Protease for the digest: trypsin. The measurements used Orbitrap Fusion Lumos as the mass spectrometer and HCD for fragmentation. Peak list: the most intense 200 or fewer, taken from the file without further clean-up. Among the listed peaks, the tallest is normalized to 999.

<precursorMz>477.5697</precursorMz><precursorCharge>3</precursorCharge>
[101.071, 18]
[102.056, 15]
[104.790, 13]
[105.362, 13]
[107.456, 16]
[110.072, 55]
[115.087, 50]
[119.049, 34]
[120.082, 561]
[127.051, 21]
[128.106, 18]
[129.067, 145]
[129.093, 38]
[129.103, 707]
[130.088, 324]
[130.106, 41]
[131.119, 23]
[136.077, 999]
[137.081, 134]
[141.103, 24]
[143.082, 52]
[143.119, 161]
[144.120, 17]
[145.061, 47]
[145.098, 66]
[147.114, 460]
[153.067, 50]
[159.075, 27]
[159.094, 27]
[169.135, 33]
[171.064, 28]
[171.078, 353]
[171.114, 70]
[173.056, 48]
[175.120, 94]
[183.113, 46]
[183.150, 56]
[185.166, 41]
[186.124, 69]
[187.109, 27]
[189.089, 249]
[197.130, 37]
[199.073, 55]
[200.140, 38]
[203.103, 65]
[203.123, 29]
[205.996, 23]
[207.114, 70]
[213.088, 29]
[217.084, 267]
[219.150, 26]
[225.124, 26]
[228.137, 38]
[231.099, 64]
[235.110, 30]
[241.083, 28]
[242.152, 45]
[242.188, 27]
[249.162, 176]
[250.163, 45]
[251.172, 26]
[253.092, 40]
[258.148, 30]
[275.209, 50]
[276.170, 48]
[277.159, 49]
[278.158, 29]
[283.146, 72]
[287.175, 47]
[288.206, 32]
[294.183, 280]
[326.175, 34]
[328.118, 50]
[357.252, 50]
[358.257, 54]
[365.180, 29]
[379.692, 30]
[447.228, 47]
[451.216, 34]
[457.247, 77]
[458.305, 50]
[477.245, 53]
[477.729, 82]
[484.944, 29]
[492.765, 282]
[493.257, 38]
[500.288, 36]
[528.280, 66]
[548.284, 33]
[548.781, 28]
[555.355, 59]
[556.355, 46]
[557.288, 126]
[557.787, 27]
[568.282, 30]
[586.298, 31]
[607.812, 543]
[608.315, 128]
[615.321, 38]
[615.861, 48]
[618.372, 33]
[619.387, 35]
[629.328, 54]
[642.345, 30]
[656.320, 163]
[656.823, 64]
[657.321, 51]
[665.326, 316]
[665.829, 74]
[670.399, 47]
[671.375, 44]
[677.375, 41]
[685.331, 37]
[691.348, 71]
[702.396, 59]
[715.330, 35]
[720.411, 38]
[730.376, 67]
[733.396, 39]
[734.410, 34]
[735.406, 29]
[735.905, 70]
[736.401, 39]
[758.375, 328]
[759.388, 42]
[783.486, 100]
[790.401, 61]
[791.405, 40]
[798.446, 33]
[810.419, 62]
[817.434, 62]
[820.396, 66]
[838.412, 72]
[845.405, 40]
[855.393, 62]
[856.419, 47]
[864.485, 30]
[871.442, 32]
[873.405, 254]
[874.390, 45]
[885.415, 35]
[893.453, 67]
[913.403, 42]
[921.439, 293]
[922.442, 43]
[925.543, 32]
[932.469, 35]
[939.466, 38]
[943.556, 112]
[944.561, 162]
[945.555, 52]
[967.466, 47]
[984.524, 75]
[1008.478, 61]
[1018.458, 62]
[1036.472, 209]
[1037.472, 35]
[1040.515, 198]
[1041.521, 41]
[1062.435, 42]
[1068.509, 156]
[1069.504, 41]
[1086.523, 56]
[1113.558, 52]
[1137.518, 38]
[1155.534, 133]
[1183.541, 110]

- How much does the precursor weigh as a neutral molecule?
  The neutral mass is 1429.687 Da, from (m/z − 1.00728) × 3.

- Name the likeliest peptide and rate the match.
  {"TDTELREEYFK": 0.99}

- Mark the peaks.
  y1 +K = 147.114; y2 +F = 294.183; y3 +Y = 457.247; y4 +E = 586.298; y5 +E = 715.330; y6 +R = 871.442; y7 +L = 984.524; y7 2+ = 492.765; y8 +E = 1113.558; y8 2+ = 557.288; y9 2+ +T = 607.812; y10 2+ +D = 665.326; b2 +TD = 217.084; b7 = 845.405; b9 +EY = 1137.518; y1-H2O = 129.103; y1-NH3 = 130.088; y2-NH3 = 277.159; y4-H2O = 568.282; y8-H2O 2+ = 548.284; y10-H2O 2+ = 656.320; b2-H2O = 199.073; a2 = 189.089; int TE-CO = 203.103; int TE-H2O = 213.088; int TE = 231.099; int TELR = 500.288; int ELRE = 528.280; imm. E = 102.056; imm. F = 120.082; imm. Y = 136.077; y1-H2O M+1 = 130.106; imm. Y M+1 = 137.081; y8-H2O 2+ M+1 = 548.781; y8 2+ M+1 = 557.787; y9 2+ M+1 = 608.315; y10-H2O 2+ M+1 = 656.823; y10-H2O 2+ M+2 = 657.321; y10 2+ M+1 = 665.829